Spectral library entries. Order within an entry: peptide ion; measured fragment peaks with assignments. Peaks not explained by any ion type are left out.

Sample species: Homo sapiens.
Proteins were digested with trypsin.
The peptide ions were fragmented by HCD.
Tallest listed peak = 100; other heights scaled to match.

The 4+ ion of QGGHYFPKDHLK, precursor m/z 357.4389
1. 110.072 ... 50 [imm H]
2. 120.082 ... 77 [imm F]
3. 129.103 ... 100 [y1-H2O]
4. 130.087 ... 55 [y1-NH3]
5. 136.076 ... 77 [imm Y]
6. 147.114 ... 67 [y1]
7. 251.151 ... 8 [internal-HL]
8. 253.095 ... 18 [internal-DH]
9. 260.197 ... 15 [y2]
10. 353.183 ... 22 [p-NH3++++]
11. 353.432 ... 32 [p-NH3++++ isotope]
12. 360.217 ... 11 [y6-H2O++]
13. 362.159 ... 11 [b4-H2O]
14. 363.141 ... 34 [b4-NH3]
15. 366.180 ... 8 [internal-DHL]
16. 369.220 ... 20 [y6++]
17. 397.259 ... 9 [y3]
18. 478.242 ... 11 [internal-PKDH]
19. 512.285 ... 15 [y4]
20. 526.208 ... 20 [b5-NH3]
21. 575.759 ... 8 [b10-NH3++]
22. 640.379 ... 10 [y5]
23. 737.432 ... 9 [y6]
Match probability: 99%

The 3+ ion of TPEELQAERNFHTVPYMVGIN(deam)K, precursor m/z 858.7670
1. 110.072 ... 39 [imm H]
2. 120.082 ... 24 [imm F]
3. 129.103 ... 42 [y1-H2O]
4. 130.087 ... 28 [y1-NH3]
5. 136.076 ... 20 [imm Y]
6. 147.114 ... 52 [y1]
7. 171.114 ... 33 [a2]
8. 199.109 ... 36 [b2]
9. 227.104 ... 17 [internal-PE]
10. 261.125 ... 17 [internal-PY]
11. 262.141 ... 65 [y2]
12. 356.147 ... 15 [internal-PEE]
13. 432.247 ... 42 [y4]
14. 457.194 ... 23 [b4]
15. 531.315 ... 18 [y5]
16. 662.351 ... 17 [y6]
17. 726.851 ... 33 [b12++]
18. 768.370 ... 38 [b13-H2O++]
19. 777.373 ... 39 [b13++]
20. 817.901 ... 26 [b14-H2O++]
21. 818.405 ... 39 [b14-H2O++ isotope]
22. 825.082 ... 20 [y21+++]
23. 825.417 ... 50 [y7]
24. 826.909 ... 24 [b14++]
25. 827.411 ... 28 [b14++ isotope]
26. 852.761 ... 31 [p-H2O+++]
27. 853.094 ... 63 [p-NH3+++]
28. 922.474 ... 100 [y8]
29. 1003.007 ... 16 [y17++]
30. 1021.543 ... 18 [y9]
31. 1122.591 ... 23 [y10]
Match probability: 99%

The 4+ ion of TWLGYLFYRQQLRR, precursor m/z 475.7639
1. 136.076 ... 83 [imm Y]
2. 159.091 ... 23 [imm W]
3. 171.112 ... 10 [internal-LG]
4. 175.119 ... 72 [y1]
5. 193.097 ... 28 [internal-GY-CO]
6. 221.091 ... 14 [internal-GY]
7. 260.139 ... 100 [a2]
8. 288.134 ... 63 [b2]
9. 334.175 ... 27 [internal-LGY]
10. 427.247 ... 13 [y9+++]
11. 481.604 ... 27 [y10+++]
12. 500.613 ... 64 [y11+++]
13. 500.945 ... 65 [y11+++ isotope]
14. 510.299 ... 13 [y7++]
15. 538.306 ... 91 [y12+++]
16. 575.317 ... 45 [y8-NH3++]
17. 583.829 ... 36 [y8++]
18. 631.859 ... 31 [y9-NH3++]
19. 640.374 ... 26 [y9++]
20. 713.393 ... 10 [y10-NH3++]
21. 713.893 ... 15 [y10-NH3++ isotope]
22. 741.903 ... 38 [y11-NH3++]
23. 750.414 ... 47 [y11++]
Match probability: 99%

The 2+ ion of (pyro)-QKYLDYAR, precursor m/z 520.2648
1. 84.045 ... 4 [a1]
2. 84.081 ... 20 [imm K-NH3]
3. 86.097 ... 21 [imm L/I]
4. 136.076 ... 28 [imm Y]
5. 158.092 ... 4 [y1-NH3]
6. 175.119 ... 23 [y1]
7. 222.124 ... 27 [b2-H2O]
8. 223.108 ... 6 [b2-NH3]
9. 229.129 ... 5 [y2-NH3]
10. 240.134 ... 80 [b2]
11. 246.156 ... 16 [y2]
12. 375.203 ... 14 [a3]
13. 385.187 ... 34 [b3-H2O]
14. 392.184 ... 4 [y6-NH3++]
15. 403.198 ... 46 [b3]
16. 409.219 ... 69 [y3]
17. 464.749 ... 3 [y7++]
18. 488.287 ... 14 [a4]
19. 511.258 ... 3 [p-H2O++]
20. 516.282 ... 13 [b4]
21. 524.246 ... 100 [y4]
22. 631.308 ... 7 [b5]
23. 637.330 ... 81 [y5]
24. 800.394 ... 89 [y6]
Match probability: 99%